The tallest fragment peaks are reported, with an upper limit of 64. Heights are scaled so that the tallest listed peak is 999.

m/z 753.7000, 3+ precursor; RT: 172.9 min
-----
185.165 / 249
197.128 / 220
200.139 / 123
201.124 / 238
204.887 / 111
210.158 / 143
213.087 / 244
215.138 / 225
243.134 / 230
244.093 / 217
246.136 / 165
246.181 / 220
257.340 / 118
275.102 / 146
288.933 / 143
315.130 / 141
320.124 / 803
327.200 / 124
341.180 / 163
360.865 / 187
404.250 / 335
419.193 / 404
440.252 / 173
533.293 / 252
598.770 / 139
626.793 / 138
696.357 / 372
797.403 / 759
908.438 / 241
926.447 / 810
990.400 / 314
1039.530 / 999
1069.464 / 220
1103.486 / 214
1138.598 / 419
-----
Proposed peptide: DGFVMGEGAGSLVIETYESAVK
P(correct): 0.90
Could also be: -
Modified residues: none
Molecular formula: C99H155N23O35S
Theoretical neutral mass: 2258.0777 Da
Precursor error: +0.2 ppm
Cleavages seen: 10 of 21
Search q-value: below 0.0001
Species: Chlorobaculum tepidum
Assigned peaks:
246.181  y(2)
404.250  y(4)
533.293  y(5)
696.357  y(6)
797.403  y(7)
926.447  y(8)
1039.530  y(9)
1138.598  y(10)
320.124  b(3)
419.193  b(4)
908.438  y(8)-H2O
990.400  b(11)-H2O
1103.486  b(12)-H2O
201.124  int(SL)
215.138  int(IE-CO)
243.134  int(IE)
244.093  int(GEG)
315.130  int(GEGA)

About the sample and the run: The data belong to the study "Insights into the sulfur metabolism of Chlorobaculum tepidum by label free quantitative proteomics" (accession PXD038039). Source organism: Chlorobaculum tepidum TLS. The sample: material: whole cell lysate; time: 20 hours post incubation. The proteins had been digested by trypsin. Which fragmentation method? HCD.